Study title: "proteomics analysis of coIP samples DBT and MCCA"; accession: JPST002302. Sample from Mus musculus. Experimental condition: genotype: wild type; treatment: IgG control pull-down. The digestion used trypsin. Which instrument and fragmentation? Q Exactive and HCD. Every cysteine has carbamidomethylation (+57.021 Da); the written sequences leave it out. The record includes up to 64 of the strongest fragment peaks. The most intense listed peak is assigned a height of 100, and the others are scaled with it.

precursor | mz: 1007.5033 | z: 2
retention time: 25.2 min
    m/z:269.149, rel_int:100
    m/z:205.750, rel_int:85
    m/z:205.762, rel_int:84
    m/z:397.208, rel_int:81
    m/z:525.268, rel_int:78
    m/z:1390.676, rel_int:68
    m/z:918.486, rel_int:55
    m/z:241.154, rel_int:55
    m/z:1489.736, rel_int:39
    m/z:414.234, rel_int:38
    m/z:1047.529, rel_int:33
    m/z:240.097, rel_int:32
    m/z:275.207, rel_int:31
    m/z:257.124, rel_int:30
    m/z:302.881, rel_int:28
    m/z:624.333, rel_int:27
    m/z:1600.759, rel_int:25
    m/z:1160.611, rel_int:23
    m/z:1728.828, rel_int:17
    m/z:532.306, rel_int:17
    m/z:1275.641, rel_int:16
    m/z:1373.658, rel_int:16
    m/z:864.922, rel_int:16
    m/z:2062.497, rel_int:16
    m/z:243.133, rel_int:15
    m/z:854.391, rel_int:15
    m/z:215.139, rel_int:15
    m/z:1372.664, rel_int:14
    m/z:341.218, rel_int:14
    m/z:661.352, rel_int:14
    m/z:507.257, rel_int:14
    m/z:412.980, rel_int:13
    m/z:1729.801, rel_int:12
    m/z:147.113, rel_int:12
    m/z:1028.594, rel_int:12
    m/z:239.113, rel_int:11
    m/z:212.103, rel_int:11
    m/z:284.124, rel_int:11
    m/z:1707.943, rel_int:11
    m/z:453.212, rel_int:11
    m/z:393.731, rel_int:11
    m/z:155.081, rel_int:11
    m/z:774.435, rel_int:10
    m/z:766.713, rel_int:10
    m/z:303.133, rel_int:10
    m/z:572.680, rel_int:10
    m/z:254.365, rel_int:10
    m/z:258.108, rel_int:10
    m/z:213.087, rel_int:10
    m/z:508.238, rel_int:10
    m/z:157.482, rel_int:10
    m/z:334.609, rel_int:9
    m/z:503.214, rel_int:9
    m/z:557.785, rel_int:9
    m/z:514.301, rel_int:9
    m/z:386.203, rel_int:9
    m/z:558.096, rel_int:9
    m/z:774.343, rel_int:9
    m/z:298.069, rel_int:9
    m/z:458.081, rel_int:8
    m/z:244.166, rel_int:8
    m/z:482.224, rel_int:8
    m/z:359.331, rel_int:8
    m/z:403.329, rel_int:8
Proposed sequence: [Delta:H(2)C(2)]-LEQQVDDLEGSLEQEKK
Confidence: 85%
Next best: none found
Mods: an acetaldehyde adduct on the N-terminus
Theoretical neutral mass: 2012.9902 Da
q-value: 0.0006
Fragment assignments: 147.113 = y1; 215.139 = internal-LE-CO; 240.097 = internal-EQ-H2O; 241.154 = a2; 243.133 = internal-LE; 257.124 = internal-QQ; 258.108 = internal-EQ; 269.149 = b2; 275.207 = y2; 386.203 = internal-QEK; 397.208 = b3; 507.257 = b4-H2O; 508.238 = b4-NH3; 514.301 = y4-H2O; 525.268 = b4; 532.306 = y4; 624.333 = b5; 661.352 = y5; 774.435 = y6; 854.391 = b7; 864.922 = y15-NH3²⁺; 918.486 = y8; 1047.529 = y9; 1160.611 = y10; 1275.641 = y11; 1372.664 = y12-H2O; 1373.658 = y12-H2O+i; 1390.676 = y12; 1489.736 = y13; 1600.759 = y14-NH3; 1728.828 = y15-NH3